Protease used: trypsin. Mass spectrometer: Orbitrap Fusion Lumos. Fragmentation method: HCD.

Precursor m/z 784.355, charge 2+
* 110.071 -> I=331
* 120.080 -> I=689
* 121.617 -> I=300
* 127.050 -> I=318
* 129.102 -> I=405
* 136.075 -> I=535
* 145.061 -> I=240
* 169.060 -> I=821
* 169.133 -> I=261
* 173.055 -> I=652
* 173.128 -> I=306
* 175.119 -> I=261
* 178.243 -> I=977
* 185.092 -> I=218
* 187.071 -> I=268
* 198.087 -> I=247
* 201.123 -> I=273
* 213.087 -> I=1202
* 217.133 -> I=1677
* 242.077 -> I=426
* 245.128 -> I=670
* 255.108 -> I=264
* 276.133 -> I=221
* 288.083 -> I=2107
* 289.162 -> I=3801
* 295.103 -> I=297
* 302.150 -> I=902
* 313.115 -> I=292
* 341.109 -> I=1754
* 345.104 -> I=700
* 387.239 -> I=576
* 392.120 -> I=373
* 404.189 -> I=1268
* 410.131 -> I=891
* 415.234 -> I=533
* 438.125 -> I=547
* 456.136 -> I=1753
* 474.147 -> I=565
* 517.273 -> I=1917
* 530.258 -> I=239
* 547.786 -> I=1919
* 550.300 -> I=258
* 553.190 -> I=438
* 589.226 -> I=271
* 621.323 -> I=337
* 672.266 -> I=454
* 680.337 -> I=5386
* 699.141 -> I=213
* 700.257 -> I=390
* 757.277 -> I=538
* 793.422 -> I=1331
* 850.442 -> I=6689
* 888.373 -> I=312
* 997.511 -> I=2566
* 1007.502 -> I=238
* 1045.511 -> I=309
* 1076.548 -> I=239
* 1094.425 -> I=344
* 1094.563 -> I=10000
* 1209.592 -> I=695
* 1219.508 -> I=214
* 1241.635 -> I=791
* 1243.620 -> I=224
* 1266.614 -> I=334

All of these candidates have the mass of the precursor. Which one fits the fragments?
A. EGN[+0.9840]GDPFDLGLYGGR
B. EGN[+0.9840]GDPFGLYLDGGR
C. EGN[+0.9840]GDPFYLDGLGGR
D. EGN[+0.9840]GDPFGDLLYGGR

The answer is B. Matching the b and y ions to the spectrum gives 10 for A, 15 for B, 10 for C and 11 for D.

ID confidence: 99%
Annotated peaks: 1094.563 is y10 | 850.442 is y8 | 680.337 is y6 | 289.162 is y3 | 997.511 is y9 | 288.083 is int. N[+0.9840]GD | 547.786 is y10^2 | 517.273 is y5 | 341.109 is b4-H2O | 456.136 is b5-H2O | 217.133 is int. PF-CO | 793.422 is y7 | 404.189 is y4 | 213.087 is int. DP | 302.150 is int. PFG | 169.060 is b2-H2O | 345.104 is int. GN[+0.9840]GD | 1209.592 is y11 | 120.080 is imm. F | 245.128 is int. PF | 173.055 is int. GN[+0.9840] | 474.147 is b5 | 757.277 is b8-H2O | 136.075 is imm. Y | 415.234 is int. PFGL | 553.190 is b6-H2O | 700.257 is b7-H2O | 1266.614 is y12 | 888.373 is b9 | 187.071 is b2 | 175.119 is y1 | 145.061 is int. GN[+0.9840]-CO | 1076.548 is y10-H2O | 185.092 is int. DP-CO